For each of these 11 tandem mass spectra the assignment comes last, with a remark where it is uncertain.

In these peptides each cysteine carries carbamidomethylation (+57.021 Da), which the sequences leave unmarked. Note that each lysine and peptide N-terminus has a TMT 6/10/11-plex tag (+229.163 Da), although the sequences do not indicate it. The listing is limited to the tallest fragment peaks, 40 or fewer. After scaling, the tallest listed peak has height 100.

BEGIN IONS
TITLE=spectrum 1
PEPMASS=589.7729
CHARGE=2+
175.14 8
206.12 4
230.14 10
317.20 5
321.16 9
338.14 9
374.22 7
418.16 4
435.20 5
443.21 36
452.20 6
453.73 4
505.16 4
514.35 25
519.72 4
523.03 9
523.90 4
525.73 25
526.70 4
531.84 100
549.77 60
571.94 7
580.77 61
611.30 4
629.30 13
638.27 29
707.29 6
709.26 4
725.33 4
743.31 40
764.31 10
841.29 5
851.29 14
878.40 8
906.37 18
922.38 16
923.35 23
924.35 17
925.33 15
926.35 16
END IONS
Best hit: SGS(+79.97)VSNYR
ID confidence: probable
Runners-up: none in contention
Mods: phosphorylation on S3 | Chemical formula: C43[13C]4H77N13[15N]O19P | Matched intensity: 43% | Bond coverage: 6 of 7
Assigned peaks: 175.14 is y(1); 317.20 is b(1); 321.16 is y(2)-NH3; 338.14 is y(2); 374.22 is b(2); 435.20 is y(3)-NH3; 443.21 is b(3)-H3PO4; 452.20 is y(3); 523.03 is b(3)-H2O; 523.90 is b(3)-H2O isotope; 580.77 is parent-H2O++; 629.30 is b(5)-H3PO4; 638.27 is y(5); 707.29 is y(6)-H3PO4; 709.26 is b(5)-H2O; 743.31 is b(6)-H3PO4; 764.31 is y(7)-H3PO4; 841.29 is b(6); 906.37 is b(7)-H3PO4

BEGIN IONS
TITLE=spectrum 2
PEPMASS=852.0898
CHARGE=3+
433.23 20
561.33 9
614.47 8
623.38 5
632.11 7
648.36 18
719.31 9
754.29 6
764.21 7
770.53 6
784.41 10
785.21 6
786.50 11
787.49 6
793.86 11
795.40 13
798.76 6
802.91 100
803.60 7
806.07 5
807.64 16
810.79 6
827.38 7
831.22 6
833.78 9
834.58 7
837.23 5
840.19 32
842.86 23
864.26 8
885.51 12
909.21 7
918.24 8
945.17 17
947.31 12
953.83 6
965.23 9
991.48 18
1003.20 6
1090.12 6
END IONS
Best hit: not identified

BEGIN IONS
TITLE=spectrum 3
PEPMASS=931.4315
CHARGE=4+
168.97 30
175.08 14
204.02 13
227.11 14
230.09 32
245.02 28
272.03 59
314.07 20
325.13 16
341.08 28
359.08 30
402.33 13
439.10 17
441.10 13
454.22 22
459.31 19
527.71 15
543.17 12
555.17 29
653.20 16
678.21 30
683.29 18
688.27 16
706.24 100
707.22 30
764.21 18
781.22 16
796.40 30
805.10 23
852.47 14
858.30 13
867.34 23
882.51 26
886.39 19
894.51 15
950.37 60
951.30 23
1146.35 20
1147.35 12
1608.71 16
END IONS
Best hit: EPSYPM(+15.99)PVQETQAPESPGENSEQALQTLS(+79.97)PR
ID confidence: secure
Runners-up: none in contention
Mods: oxidation on M6 and phosphorylation on S29 | Chemical formula: C152[13C]4H246N40[15N]O60PS | Matched intensity: 73% | Bond coverage: 13 of 30
Assigned peaks: 175.08 is y(1); 272.03 is y(2); 341.08 is y(3)-H3PO4; 359.08 is b(1); 402.33 is b(5)++; 439.10 is y(3); 454.22 is y(4)-H3PO4; 543.17 is b(3); 555.17 is y(5)-H3PO4; 653.20 is y(5); 678.21 is a(4); 683.29 is y(6)-H3PO4; 688.27 is b(4)-H2O; 706.24 is b(4); 707.22 is b(4) isotope; 764.21 is y(6)-NH3; 781.22 is y(6); 796.40 is y(7)-H3PO4; 805.10 is y(15)-H3PO4++ or y(14)++; 852.47 is b(13)++; 867.34 is y(8)-H3PO4; 894.51 is y(7); 950.37 is b(6); 951.30 is b(6) isotope; 1146.35 is b(8); 1147.35 is b(8) isotope; 1608.71 is y(15)-H3PO4

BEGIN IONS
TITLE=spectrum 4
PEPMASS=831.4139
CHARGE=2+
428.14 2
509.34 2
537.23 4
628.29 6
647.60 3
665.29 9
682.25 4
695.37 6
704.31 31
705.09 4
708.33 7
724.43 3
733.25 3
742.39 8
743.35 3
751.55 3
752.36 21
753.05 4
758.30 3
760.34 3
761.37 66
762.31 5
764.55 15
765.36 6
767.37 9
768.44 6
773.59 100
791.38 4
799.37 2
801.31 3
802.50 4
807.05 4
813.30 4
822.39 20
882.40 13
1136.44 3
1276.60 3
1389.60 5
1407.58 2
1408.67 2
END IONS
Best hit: no confident match

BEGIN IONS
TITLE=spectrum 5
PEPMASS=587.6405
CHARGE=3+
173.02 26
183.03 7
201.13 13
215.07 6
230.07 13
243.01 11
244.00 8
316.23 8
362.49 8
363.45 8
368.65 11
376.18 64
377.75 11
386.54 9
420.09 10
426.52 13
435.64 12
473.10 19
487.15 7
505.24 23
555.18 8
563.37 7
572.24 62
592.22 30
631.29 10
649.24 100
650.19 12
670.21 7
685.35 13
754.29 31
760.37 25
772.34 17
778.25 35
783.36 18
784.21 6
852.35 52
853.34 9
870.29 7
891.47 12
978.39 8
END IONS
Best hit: SSS(+79.97)VLSLEGSEK
ID confidence: uncertain
Runners-up: SS(+79.97)SVLSLEGSEK (outside chance); S(+79.97)SSVLSLEGSEK (outside chance)
Assigned peaks (best match): 376.18 is y(1); 386.54 is b(6)-H3PO4++; 435.64 is b(6)++; 473.10 is b(3)-H3PO4; 487.15 is y(2)-H2O; 505.24 is y(2); 555.18 is parent-H3PO4+++; 572.24 is b(4)-H3PO4; 592.22 is y(3); 631.29 is y(4)-H2O; 649.24 is y(4); 650.19 is y(4) isotope; 670.21 is b(4); 685.35 is b(5)-H3PO4; 760.37 is y(5)-H2O; 772.34 is b(6)-H3PO4; 778.25 is y(5); 783.36 is b(5); 784.21 is b(5) isotope; 852.35 is b(6)-H2O; 853.34 is b(6)-H2O isotope; 870.29 is b(6); 891.47 is y(6); 978.39 is y(7)

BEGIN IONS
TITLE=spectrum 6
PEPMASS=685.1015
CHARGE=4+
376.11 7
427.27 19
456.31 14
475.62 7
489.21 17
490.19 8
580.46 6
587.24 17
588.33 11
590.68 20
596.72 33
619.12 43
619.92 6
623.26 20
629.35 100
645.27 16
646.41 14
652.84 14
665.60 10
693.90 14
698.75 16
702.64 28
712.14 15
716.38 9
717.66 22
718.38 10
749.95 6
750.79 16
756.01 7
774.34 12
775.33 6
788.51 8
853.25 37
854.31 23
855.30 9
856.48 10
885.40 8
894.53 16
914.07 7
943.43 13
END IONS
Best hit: EVEEHPPLSSS(+79.97)PVEHEGVLK
ID confidence: uncertain
Runners-up: EVEEHPPLSS(+79.97)SPVEHEGVLK (outside chance); EVEEHPPLS(+79.97)SSPVEHEGVLK (outside chance)
Assigned peaks (best match): 376.11 is y(1); 427.27 is b(5)++; 456.31 is y(6)++; 475.62 is b(6)++; 489.21 is y(2); 587.24 is b(3); 588.33 is y(3); 596.72 is y(14)+++; 619.12 is y(9)++; 629.35 is y(15)+++; 645.27 is y(4); 702.64 is y(10)++ or b(11)-H3PO4++; 716.38 is b(4); 750.79 is b(12)-H3PO4++; 774.34 is y(5); 775.33 is y(5) isotope; 853.25 is b(5); 854.31 is b(5) isotope; 894.53 is y(14)++; 914.07 is b(14)++

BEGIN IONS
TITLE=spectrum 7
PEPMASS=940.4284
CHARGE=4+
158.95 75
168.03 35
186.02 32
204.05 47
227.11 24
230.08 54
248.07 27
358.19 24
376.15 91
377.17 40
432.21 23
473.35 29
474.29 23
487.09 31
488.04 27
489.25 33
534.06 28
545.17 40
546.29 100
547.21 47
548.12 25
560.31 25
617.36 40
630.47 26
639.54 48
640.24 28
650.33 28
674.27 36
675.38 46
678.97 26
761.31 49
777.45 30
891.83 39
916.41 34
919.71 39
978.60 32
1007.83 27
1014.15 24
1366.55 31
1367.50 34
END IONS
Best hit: unknown

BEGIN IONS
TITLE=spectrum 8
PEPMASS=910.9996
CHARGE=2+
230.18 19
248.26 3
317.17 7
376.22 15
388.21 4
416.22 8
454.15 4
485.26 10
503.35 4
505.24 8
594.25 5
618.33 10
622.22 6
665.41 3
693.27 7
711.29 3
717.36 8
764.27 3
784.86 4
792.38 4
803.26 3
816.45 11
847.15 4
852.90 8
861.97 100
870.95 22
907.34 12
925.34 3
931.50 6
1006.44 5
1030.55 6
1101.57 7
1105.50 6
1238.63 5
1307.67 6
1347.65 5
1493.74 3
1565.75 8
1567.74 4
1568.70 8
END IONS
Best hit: SVS(+79.97)HAVDVVLEK
ID confidence: secure
Runners-up: none in contention
Mods: phosphorylation on S3 | Chemical formula: C72[13C]8H136N17[15N]2O26P | Matched intensity: 71% | Bond coverage: 11 of 11
Assigned peaks: 317.17 is b(1); 376.22 is y(1); 388.21 is a(2); 416.22 is b(2); 454.15 is b(7)-H3PO4++; 485.26 is b(3)-H3PO4; 505.24 is y(2); 618.33 is y(3); 622.22 is b(4)-H3PO4; 693.27 is b(5)-H3PO4; 717.36 is y(4); 792.38 is b(6)-H3PO4; 816.45 is y(5); 861.97 is parent-H3PO4++; 907.34 is b(7)-H3PO4; 931.50 is y(6); 1006.44 is b(8)-H3PO4; 1030.55 is y(7); 1101.57 is y(8); 1105.50 is b(9)-H3PO4; 1238.63 is y(9); 1307.67 is y(10)-H3PO4; 1347.65 is b(11)-H3PO4

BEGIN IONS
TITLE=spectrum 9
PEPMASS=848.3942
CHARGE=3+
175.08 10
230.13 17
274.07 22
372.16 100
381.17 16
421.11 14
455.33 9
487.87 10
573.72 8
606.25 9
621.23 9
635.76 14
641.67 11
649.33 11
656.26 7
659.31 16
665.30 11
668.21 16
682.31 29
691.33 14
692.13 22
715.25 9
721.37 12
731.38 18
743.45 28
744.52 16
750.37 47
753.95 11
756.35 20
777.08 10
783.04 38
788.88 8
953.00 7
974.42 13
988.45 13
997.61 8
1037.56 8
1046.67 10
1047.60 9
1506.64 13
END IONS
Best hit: no reliable match

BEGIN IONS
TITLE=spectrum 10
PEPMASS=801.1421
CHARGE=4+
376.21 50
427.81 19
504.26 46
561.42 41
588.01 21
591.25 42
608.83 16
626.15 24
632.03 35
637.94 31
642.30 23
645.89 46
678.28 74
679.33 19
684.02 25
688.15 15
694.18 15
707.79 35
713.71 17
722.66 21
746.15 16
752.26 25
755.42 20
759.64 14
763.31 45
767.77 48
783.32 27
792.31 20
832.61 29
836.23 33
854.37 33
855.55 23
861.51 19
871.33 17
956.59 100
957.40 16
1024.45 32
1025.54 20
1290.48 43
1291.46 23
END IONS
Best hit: no peptide assigned

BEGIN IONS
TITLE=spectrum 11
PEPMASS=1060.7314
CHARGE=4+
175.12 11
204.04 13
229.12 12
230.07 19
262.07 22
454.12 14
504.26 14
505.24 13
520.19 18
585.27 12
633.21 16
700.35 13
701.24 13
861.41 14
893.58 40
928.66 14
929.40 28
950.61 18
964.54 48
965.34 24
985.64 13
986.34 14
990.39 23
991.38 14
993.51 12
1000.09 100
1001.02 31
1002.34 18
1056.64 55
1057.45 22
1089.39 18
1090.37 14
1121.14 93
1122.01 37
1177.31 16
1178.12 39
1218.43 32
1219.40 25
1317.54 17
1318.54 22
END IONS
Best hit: unassigned

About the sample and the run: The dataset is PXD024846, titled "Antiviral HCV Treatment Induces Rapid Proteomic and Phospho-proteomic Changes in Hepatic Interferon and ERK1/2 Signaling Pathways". Species of origin: Homo sapiens. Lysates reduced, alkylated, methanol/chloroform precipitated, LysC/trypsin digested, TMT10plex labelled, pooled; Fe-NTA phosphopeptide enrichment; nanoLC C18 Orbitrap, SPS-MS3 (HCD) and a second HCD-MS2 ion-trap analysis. The measurements were made on Orbitrap Fusion. Expect fragment mass errors of up to 0.5 m/z.